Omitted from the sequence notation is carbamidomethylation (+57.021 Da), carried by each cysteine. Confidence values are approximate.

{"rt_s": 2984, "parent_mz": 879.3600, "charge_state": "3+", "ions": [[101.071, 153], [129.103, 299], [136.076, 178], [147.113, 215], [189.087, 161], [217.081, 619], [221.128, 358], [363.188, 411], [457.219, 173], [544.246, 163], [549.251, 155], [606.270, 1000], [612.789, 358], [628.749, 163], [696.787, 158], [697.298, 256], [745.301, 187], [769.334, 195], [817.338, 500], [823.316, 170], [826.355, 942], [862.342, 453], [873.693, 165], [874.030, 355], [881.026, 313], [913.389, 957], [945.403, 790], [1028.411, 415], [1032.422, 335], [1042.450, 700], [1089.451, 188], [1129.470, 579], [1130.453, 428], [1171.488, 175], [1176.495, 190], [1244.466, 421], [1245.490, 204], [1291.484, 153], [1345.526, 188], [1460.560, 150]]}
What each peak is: 147.113 -> y1 +K | 363.188 -> y3 +SE | 549.251 -> y5 +GE | 606.270 -> y6 +G | 769.334 -> y7 +Y | 826.355 -> y8 +G | 913.389 -> y9 +S | 1028.411 -> y10 +D | 1129.470 -> y11 +T | 1345.526 -> y13 +TD | 1460.560 -> y14 +D | 457.219 -> b4 | 544.246 -> b5 +S | 817.338 -> b8 +SGE | 945.403 -> b9 +Q | 1032.422 -> b10 +S | 1089.451 -> b11 +G | 1176.495 -> b12 +S | 696.787 -> b14^2 +DT | 862.342 -> b17^2 +DTD | 1245.490 -> b25^2 | 129.103 -> y1-18 | 745.301 -> b15-18^2 | 221.128 -> a2 | 873.693 -> prec-17^3 | 189.087 -> internal-DT-28 | 217.081 -> internal-DT | 101.071 -> imm(Q) | 136.076 -> imm(Y) | 874.030 -> prec-17^3 M+1
Rank 1: TFAHSSGEQSGSDTDTDSGYGGESEK - 0.99
Molecular formula: C105H154N30O50 | Precursor error: +5.7 ppm | Cleavages seen: 18 of 25 | Protein: Class E basic helix-loop-helix protein 40 (BHLHE40, O14503) | Location: 226-251 | Taxon: Homo sapiens | Measured neutral mass: 2635.058 Da | Order not fixed by the main ion series: T1-H4, S6-E8, G22-E23, S24-E25

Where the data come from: The sample material stems from Homo sapiens. Experimental condition: material: prostate tissue (FFPE radical prostatectomy); extract: whole cell protein extract, SAX fractionated; method: Super-SILAC spike-in reference, Q Exactive. Digestion was done with trypsin. Fragmentation | HCD.